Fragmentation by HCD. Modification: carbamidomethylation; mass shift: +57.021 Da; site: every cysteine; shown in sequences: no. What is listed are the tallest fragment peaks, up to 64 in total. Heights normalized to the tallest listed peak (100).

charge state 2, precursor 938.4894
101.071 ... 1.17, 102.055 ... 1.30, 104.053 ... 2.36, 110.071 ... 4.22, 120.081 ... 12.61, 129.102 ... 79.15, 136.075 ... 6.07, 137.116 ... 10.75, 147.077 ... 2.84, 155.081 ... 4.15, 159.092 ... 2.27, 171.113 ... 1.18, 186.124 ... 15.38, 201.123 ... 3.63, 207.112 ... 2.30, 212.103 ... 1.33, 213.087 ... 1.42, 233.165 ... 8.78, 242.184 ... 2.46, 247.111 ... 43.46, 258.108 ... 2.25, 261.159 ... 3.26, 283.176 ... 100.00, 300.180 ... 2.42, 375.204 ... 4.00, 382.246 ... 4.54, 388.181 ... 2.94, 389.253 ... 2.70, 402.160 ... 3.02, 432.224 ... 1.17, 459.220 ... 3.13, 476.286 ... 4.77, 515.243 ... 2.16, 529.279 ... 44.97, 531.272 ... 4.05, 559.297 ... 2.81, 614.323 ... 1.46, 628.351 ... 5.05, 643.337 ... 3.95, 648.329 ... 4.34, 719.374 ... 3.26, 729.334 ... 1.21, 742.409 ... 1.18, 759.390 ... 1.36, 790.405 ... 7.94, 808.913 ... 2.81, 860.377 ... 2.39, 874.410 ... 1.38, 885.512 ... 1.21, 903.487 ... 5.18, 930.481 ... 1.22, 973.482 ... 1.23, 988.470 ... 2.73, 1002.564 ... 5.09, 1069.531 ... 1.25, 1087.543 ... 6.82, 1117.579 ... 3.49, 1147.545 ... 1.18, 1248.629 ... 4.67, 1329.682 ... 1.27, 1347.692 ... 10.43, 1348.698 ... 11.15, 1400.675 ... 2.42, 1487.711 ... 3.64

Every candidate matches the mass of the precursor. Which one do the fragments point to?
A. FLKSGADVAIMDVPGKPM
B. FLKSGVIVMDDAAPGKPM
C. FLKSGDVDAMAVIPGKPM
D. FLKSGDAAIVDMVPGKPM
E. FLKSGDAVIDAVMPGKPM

Choice D (FLKSGDAAIVDMVPGKPM). Ion types: b and y; matched: 15 for A, 10 for B, 11 for C, 22 for D and 15 for E.

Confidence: firm, 99%
Assignments:
247.111	y2
375.204	y3
432.224	y4
529.279	y5
628.351	y6
759.390	y7
874.410	y8
973.482	y9
1400.675	y14
1487.711	y15
261.159	b2
389.253	b3
476.286	b4
648.329	b6
719.374	b7
790.405	b8
903.487	b9
1002.564	b10
1117.579	b11
559.297	b11²⁺
1248.629	b12
1347.692	b13
1069.531	y10-NH3
1329.682	b13-H2O
233.165	a2
258.108	internal DAA
283.176	internal PGK
382.246	internal VPGK
388.181	internal KSGD
104.053	immonium M
120.081	immonium F
1348.698	b13 M+1